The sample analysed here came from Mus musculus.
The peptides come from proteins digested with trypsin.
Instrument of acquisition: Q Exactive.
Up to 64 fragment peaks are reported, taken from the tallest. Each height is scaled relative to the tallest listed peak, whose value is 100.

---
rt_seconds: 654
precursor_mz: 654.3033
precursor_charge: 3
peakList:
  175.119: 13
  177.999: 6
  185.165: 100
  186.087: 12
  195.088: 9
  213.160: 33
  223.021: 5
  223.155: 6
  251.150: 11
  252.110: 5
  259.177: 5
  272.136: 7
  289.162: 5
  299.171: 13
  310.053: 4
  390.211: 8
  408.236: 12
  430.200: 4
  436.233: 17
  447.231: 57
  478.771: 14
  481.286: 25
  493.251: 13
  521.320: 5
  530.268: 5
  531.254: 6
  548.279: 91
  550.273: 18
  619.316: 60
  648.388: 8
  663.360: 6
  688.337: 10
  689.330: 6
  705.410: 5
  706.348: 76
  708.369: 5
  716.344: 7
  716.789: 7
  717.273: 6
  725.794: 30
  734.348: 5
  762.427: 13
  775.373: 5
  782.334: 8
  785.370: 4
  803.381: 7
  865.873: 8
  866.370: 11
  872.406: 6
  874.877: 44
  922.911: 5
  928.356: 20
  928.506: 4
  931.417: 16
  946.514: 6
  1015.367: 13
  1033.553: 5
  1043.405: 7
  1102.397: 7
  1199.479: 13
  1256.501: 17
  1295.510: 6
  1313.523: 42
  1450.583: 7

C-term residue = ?
It is arginine (R).

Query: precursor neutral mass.
1959.888 Da, i.e. (m/z − 1.00728) × 3.

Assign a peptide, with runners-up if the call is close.
VLGQLHGGPSSC[Cysteinyl]SATGTNR, fairly confident

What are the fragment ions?
175.12 is y1 | 289.16 is y2 | 390.21 is y3 | 447.23 is y4 | 548.28 is y5 | 619.32 is y6 | 706.35 is y7 | 928.36 is y8 | 1199.48 is y11 | 1256.50 is y12 | 1313.52 is y13 | 1450.58 is y14 | 725.79 is y14^2 | 782.33 is y15^2 | 874.88 is y17^2 | 931.42 is y18^2 | 213.16 is b2 | 648.39 is b6 | 705.41 is b7 | 762.43 is b8 | 946.51 is b10 | 272.14 is y2-17 | 530.27 is y5-18 | 531.25 is y5-17 | 688.34 is y7-18 | 1295.51 is y13-18 | 716.79 is y14-18^2 | 865.87 is y17-18^2 | 866.37 is y17-17^2 | 922.91 is y18-17^2 | 928.51 is b10-18 | 185.17 is a2 | 186.09 is internal-GQ | 195.09 is internal-HG | 223.16 is internal-LH-28 | 251.15 is internal-LH | 252.11 is internal-HGG | 299.17 is internal-LGQ | 310.05 is internal-SC[Cysteinyl] | 436.23 is internal-GQLH